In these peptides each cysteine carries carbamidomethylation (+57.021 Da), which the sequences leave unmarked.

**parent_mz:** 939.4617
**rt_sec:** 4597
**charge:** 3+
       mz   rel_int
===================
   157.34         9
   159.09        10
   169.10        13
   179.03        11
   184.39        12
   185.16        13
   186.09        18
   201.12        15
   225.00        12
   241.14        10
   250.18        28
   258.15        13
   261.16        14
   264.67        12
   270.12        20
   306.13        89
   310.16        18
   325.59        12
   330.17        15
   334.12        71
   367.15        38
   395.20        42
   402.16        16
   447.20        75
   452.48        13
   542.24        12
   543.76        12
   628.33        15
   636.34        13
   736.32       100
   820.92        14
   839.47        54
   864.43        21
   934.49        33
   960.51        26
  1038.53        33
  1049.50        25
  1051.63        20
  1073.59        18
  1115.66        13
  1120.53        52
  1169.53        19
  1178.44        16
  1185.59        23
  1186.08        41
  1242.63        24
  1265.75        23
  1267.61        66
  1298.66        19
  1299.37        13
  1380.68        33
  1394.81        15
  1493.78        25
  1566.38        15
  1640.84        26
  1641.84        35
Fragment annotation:
  395.20 y3
  736.32 y6
  864.43 y7
  1049.50 y9
  1120.53 y10
  1267.61 y11
  1380.68 y12
  1493.78 y13
  1640.84 y14
  820.92 y14 2+
  934.49 y17 2+
  1185.59 y22 2+
  334.12 b2
  447.20 b3
  270.12 b2-CH4SO
  306.13 a2
  201.12 internal-IS
  261.16 internal-FL
  159.09 immonium W
  1186.08 y22 2+ isotope
  1641.84 y14 isotope
Ranked matches:
1. M(+15.99)WISNSDVAGVFLIFANAKPEDGYR - confident
Calculated monoisotopic mass: 2815.3640 Da
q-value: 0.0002
Observed mass: 2815.363 Da
Probable co-eluting peptide: ANTDILLGFNCGFQTLLVGSGIHQLK [z=3] - b2 186.09, b4 402.16, b6 628.33, y8 839.47, y10 1051.63, y12 1265.75

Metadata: The sample originates from Drosophila melanogaster. Conditions of this sample: material: ovary; extract: streptavidin-enriched biotinylated peptides. Peptides were produced with trypsin as the protease. Mass spectrometer Orbitrap Eclipse, fragmentation HCD.